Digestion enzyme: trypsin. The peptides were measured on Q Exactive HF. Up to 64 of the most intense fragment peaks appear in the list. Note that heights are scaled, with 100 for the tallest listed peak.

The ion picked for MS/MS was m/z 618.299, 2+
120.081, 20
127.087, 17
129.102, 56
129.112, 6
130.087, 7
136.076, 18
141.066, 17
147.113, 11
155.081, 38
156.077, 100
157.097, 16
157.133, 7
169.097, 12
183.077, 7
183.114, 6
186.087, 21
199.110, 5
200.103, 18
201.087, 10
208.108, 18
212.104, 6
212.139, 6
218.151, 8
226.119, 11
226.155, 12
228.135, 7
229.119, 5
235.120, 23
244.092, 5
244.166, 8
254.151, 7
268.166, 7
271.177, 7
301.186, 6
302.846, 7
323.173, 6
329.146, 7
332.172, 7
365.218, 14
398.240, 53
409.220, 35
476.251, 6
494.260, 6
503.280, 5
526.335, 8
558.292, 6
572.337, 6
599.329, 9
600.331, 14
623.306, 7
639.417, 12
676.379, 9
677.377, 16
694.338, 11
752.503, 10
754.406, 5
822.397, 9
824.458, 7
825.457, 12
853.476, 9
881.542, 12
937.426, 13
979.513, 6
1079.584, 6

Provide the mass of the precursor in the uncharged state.
1234.583 Da, where the mass equals 2 times (m/z − 1.00728).

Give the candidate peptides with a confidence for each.
GGALDGAAEEFAK (confidence 99%)

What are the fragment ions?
{"y1+": 147.113, "y2+": 218.151, "y3+": 365.218, "y4+": 494.260, "y5+": 623.306, "y6+": 694.338, "y8+": 822.397, "y9+": 937.426, "b3+": 186.087, "y1-H2O+": 129.102, "y1-NH3+": 130.087, "y4-H2O+": 476.251, "immonium F": 120.081}

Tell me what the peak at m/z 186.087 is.
That peak, m/z 186.087, is b3+: the first 3 residues (GGA), charge 1+.

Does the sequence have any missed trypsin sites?
There are none.